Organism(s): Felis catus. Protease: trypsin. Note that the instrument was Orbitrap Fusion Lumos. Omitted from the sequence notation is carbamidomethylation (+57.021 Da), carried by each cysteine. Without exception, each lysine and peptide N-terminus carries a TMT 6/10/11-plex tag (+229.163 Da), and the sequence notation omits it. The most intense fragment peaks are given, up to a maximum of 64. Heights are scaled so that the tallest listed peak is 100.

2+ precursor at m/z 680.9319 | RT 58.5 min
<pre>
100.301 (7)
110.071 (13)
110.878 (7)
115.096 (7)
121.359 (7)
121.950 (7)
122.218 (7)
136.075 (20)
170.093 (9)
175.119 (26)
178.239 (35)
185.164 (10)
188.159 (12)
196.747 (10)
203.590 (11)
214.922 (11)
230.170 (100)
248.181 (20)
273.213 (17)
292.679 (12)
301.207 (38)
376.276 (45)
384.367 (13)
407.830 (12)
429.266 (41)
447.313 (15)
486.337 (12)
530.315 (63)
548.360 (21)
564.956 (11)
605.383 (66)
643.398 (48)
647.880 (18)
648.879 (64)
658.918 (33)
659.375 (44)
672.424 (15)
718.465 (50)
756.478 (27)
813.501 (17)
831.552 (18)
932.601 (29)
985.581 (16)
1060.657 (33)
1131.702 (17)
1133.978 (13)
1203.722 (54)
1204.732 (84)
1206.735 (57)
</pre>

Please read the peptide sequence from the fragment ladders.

Precursor neutral mass is 1359.849 Da (m/z 680.9319, charge state 2+).

y series, C-terminal residue first, counted from water plus a proton (19.018):
y1 376.276: +357.258 = K(+229.16)
y2 447.313: +71.037 = A
y3 548.360: +101.047 = T
y4 605.383: +57.023 = G
y5 718.465: +113.082 = L/I
y6 831.552: +113.087 = L/I
y7 932.601: +101.049 = T
y8 1060.657: +128.056 = Q
Subtract the last y ion from the whole peptide (MH+): 300.20 = A with the terminal +229.16

b ladder from the N-terminus, baseline proton = 1.007:
b1 301.207: +300.200 = A with the terminal +229.16
b2 429.266: +128.059 = Q
b3 530.315: +101.049 = T
b4 643.398: +113.083 = L/I
b5 756.478: +113.080 = L/I
b6 813.501: +57.023 = G
b8 985.581: +172.080 = a gap, perhaps A + T
From the last b ion to the whole peptide (MH+, less water): 357.26 = K(+229.16)

With a calculated mass of 1359.849 Da, AQTLLGTAK is the matched peptide. Caveat: nothing in these steps tells L from I.

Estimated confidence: secure, 99%
What each peak is:
ion	m/z
y1	376.276
y2	447.313
y3	548.360
y4	605.383
y5	718.465
y6	831.552
y7	932.601
y8	1060.657
b1	301.207
b2	429.266
b3	530.315
b4	643.398
b5	756.478
b6	813.501
b8	985.581
a1	273.213
precursor-NH3++	672.424
whole tag	230.170